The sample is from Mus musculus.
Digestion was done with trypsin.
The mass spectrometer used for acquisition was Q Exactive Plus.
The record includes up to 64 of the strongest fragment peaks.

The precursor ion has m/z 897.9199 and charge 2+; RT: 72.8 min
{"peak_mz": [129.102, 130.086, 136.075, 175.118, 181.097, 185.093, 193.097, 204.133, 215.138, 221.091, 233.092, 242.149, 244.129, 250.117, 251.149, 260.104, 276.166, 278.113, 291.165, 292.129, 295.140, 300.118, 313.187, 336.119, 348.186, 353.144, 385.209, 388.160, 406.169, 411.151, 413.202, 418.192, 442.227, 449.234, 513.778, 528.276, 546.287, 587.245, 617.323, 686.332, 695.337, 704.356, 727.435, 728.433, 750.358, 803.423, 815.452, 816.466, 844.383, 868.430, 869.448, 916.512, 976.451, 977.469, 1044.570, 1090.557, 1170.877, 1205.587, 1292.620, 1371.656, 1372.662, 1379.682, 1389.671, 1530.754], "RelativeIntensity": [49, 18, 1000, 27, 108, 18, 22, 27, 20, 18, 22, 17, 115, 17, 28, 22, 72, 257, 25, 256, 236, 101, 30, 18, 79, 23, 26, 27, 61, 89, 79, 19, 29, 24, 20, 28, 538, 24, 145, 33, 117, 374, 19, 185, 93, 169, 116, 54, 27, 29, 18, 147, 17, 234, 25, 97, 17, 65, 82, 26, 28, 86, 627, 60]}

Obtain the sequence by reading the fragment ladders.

A neutral mass of 1793.825 Da follows from the precursor at m/z 897.9199 with charge 2+.

y series, C-terminal end first, starting from the mass of water plus a proton (19.018):
y2 204.133: +185.115 = a gap, perhaps G + K
y3 291.165: +87.032 = S
y4 348.186: +57.021 = G
y5 449.234: +101.048 = T
y6 546.287: +97.053 = P
y7 617.323: +71.036 = A
y8 704.356: +87.033 = S
y9 803.423: +99.067 = V
y? 977.469: +174.046 = tentatively S + S
y? 1090.557: +113.088 = L/I
y? 1205.587: +115.030 = D
y? 1292.620: +87.033 = S
y? 1389.671: +97.051 = P
Step from the final y ion to the whole peptide (MH+): 405.16 = an open gap

With a proton (1.007) as the starting point, the b ladder from the N-terminus reads:
b? 278.113: +277.106 = a gap, perhaps N + Y
b? 406.169: +128.056 = Q

These steps get as far as [277.106 Da]QPSDL[174.046 Da]VSAPTGS[185.115 Da], leaving the gaps open. Mass does not tell L from I, so L stands for either.

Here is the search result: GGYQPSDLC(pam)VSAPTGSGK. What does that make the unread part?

GGY weighs 277.106, for the gap of 277.106.
C(pam) weighs 174.046, for the gap of 174.046.
GK weighs 185.116, for the gap of 185.115.
The peptide's calculated mass is 1793.825 Da.

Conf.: 0.90
Peak labels: y1-H2O (129.102); y1-NH3 (130.086); imm(Y) (136.075); int. PS (185.093); int. GY-CO (193.097); y2 (204.133); int. GY (221.091); a3 (250.117); b3-H2O (260.104); b3 (278.113); y3 (291.165); int. YQ (292.129); int. PSD (300.118); y4 (348.186); b4-H2O (388.160); b4 (406.169); int. PSDL (413.202); y5 (449.234); y6-H2O (528.276); y6 (546.287); int. PSDLC(pam) (587.245); y7 (617.323); y14-H2O²⁺ (686.332); y14²⁺ (695.337); y8 (704.356); y15-H2O²⁺ (750.358); y9 (803.423); y10 (977.469); y11 (1090.557); y12 (1205.587); y13 (1292.620); y14-H2O (1371.656); y14-H2O 13C (1372.662); y14 (1389.671)